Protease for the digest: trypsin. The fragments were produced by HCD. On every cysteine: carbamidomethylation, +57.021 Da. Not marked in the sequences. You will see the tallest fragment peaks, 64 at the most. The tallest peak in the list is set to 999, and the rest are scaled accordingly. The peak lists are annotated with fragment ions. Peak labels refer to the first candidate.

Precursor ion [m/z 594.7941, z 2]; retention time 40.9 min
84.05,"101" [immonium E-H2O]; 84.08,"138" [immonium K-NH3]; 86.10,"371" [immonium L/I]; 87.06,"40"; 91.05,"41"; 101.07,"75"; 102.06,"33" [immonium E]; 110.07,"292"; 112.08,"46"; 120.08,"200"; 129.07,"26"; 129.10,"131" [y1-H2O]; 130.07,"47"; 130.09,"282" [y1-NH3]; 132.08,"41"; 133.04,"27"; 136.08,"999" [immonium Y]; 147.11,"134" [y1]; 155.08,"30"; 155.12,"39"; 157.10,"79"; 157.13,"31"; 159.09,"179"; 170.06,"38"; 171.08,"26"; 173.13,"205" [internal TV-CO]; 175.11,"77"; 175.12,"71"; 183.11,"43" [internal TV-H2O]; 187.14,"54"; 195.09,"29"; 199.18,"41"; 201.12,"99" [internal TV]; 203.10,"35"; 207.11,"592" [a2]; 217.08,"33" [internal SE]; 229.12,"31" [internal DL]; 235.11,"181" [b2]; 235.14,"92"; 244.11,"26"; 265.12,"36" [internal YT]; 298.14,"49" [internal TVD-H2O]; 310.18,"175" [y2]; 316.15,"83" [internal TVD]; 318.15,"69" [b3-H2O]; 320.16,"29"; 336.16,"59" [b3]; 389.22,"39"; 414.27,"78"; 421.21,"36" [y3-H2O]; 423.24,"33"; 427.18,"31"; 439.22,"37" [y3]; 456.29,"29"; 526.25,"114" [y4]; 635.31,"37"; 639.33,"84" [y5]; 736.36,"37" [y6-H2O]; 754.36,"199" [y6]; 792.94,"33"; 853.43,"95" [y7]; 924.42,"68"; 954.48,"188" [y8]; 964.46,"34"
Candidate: AYTVDLSEYK (99%)
Elemental formula: C54H81N11O19
Calculated mass: 1187.5710 Da
Error: +2.2 ppm
Intensity explained: 69%
Precursor neutral mass: 1187.574 Da
Residues the ladder does not order: A1-Y2